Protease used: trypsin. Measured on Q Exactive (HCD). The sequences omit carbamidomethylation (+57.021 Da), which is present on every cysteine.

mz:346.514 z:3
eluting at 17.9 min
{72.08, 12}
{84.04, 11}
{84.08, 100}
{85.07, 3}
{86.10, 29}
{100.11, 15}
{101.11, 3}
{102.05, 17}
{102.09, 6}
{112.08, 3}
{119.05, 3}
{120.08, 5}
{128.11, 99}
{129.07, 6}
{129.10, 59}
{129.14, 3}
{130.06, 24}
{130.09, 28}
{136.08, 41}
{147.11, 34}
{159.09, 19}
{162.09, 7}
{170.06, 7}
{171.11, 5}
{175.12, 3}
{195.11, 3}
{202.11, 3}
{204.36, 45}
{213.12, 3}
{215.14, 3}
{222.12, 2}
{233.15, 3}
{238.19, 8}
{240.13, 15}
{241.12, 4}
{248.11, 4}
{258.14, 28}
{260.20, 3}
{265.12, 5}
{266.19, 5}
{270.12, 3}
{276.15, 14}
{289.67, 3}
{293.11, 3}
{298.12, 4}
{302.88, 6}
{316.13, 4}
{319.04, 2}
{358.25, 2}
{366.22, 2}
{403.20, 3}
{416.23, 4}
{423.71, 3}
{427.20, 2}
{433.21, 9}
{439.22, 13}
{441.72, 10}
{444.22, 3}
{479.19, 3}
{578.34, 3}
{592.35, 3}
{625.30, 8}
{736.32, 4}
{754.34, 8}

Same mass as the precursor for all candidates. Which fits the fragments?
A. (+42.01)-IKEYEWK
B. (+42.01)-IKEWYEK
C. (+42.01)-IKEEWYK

B fits best. For the b and y ions, the match counts are 4 for A, 6 for B and 4 for C.

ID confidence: 90%
Fragment annotation:
- 84.08: imm K-NH3
- 128.11: a1
- 129.10: y1-H2O
- 136.08: imm Y
- 147.11: y1
- 86.10: imm L/I
- 130.09: y1-NH3
- 258.14: y2-H2O
- 159.09: imm W
- 102.05: imm E
- 276.15: y2
- 439.22: y3
- 84.04: imm E-H2O
- 441.72: y6++
- 433.21: y6-NH3++
- 625.30: y4
- 754.34: y5
- 265.12: int YE-CO
- 266.19: b2-H2O
- 736.32: y5-H2O
- 298.12: int EW-H2O
- 316.13: int EW
- 101.11: imm K
- 444.22: int KEW
- 293.11: int YE
- 479.19: int EWY